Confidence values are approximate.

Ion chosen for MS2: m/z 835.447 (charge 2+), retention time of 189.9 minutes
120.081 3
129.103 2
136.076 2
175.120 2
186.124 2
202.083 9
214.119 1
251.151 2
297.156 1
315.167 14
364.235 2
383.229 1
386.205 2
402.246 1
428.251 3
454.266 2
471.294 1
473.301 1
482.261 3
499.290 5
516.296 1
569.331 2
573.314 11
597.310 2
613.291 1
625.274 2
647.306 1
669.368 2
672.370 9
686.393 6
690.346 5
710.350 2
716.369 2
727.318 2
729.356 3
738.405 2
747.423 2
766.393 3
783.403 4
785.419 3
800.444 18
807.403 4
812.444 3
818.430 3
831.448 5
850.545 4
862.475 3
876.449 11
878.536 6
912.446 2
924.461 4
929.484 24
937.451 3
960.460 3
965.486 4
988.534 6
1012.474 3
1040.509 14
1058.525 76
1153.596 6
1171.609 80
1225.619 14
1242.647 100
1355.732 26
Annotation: y1 (175.120), y3 (402.246), y4 (516.296), y5 (573.314), y6 (686.393), y7 (800.444), y8 (929.484), y9 (1058.525), y10 (1171.609), y11 (1242.647), y12 (1355.732), b2 (202.083), b3 (315.167), b4 (428.251), b5 (499.290), y6-NH3 (669.368), y9-H2O (1040.509), y10-H2O (1153.596), y11-NH3 (1225.619), b3-H2O (297.156), b5-NH3 (482.261), a5 (471.294)
Sequence: SNLLAIEENLGNLNR [0.99]
Formula: C70H120N22O25 | Calculated monoisotopic mass: 1668.8795 Da | Share of listed intensity explained: 77% | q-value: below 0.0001 | Species: Toxoplasma gondii

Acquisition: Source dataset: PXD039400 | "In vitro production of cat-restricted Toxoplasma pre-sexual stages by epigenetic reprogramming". The study covers Homo sapiens and Toxoplasma gondii RH. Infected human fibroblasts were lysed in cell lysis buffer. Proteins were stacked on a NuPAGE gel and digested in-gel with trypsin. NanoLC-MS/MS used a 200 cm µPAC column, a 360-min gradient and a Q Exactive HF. Sample details: strain: RH AP2XII-1 mAID / AP2XI-2 mAID; material: infected human foreskin fibroblast cells; genotype: AP2XII-1 and AP2XI-2 conditional double knockdown (auxin-inducible degron); treatment: indole-3-acetic acid (AP2 depletion); time: 48 h; medium: DMEM with 10% fetal bovine serum. The proteins had been digested by trypsin. Acquisition was done on Q Exactive HF.